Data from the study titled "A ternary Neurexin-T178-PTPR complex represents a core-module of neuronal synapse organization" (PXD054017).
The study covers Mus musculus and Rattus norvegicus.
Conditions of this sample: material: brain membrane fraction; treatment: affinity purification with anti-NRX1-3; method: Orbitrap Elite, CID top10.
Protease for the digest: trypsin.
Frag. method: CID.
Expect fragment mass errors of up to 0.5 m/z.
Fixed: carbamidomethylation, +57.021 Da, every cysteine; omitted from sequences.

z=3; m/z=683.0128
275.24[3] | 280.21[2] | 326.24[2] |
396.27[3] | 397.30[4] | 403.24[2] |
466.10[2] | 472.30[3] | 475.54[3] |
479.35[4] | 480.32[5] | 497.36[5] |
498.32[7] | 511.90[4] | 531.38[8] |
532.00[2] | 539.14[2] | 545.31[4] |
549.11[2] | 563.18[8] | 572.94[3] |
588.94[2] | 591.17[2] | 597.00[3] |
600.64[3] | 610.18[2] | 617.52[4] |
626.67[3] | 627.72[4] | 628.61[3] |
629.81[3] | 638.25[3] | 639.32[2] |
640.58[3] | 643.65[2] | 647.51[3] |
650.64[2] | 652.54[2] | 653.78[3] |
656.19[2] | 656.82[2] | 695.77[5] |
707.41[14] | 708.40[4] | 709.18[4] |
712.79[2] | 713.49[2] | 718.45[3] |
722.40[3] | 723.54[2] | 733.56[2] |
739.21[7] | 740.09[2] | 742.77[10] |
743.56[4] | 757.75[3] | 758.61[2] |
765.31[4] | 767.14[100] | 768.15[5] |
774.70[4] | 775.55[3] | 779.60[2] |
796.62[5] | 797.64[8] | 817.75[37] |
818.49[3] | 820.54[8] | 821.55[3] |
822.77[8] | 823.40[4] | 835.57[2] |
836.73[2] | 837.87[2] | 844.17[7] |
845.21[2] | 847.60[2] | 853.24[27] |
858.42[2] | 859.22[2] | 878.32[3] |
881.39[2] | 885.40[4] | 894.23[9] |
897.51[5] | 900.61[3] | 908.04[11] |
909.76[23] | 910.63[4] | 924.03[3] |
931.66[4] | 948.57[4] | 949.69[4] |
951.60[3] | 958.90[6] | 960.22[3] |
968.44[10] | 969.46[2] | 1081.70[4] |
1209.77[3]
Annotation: 275.24 y2 | 531.38 y9(2+) | 563.18 y16-H2O(3+) | 707.41 y6 | 708.40 y6 13C | 767.14 y14(2+) | 817.75 y15(2+) | 853.24 y16(2+) | 909.76 y17(2+) | 948.57 y8 | 968.44 b10-H2O | 969.46 b10-H2O 13C
Top candidate: QTLATPAMGDIQIGMEDKK (prob. 0.99)
Molecular formula: C86H147N23O30S2; Theoretical neutral mass: 2046.0126 Da; Bonds covered: 8 of 18; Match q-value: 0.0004; Precursor neutral mass: 2046.017 Da